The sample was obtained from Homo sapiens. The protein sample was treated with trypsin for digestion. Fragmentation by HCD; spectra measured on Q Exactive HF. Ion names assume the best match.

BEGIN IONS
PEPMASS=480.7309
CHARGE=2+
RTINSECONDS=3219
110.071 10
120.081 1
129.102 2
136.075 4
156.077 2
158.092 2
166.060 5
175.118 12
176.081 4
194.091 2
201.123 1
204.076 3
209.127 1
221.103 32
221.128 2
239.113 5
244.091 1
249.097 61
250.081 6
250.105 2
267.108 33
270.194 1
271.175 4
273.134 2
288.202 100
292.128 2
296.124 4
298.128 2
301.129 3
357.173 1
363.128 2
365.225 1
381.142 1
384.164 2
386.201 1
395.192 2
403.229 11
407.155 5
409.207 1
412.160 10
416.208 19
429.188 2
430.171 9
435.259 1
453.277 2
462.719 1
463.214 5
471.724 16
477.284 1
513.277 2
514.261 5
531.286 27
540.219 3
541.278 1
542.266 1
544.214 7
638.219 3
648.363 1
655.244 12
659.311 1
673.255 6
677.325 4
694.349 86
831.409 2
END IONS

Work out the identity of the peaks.
y(1) +R: 175.12
y(2) +L: 288.20
y(3) +D: 403.23
y(4) +Q: 531.29
y(5) +Y: 694.35
y(6) +H: 831.41
y(6)++: 416.21
b(2) +EH: 267.11
b(3) +Y: 430.17
b(5) +QD: 673.26
y(1)-NH3: 158.09
y(2)-NH3: 271.18
y(3)-NH3: 386.20
y(4)-H2O: 513.28
y(4)-NH3: 514.26
y(5)-NH3: 677.33
b(2)-H2O: 249.10
b(3)-H2O: 412.16
b(4)-H2O: 540.22
b(5)-H2O: 655.24
a(2): 239.11
parent-H2O++: 471.72
int QD: 244.09
int HY-CO: 273.13
int YQ: 292.13
int HY: 301.13
int QDL: 357.17
int YQD: 407.16
int HYQ: 429.19
int HYQD: 544.21
immonium H: 110.07
immonium Y: 136.08

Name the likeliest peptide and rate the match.
EHYQDLR
ID confidence: 0.99

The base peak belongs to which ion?
Assignment for m/z 288.202: y(2), i.e. the last 2 residues (LR), charge 1+.

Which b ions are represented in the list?
b2, b3 and b5.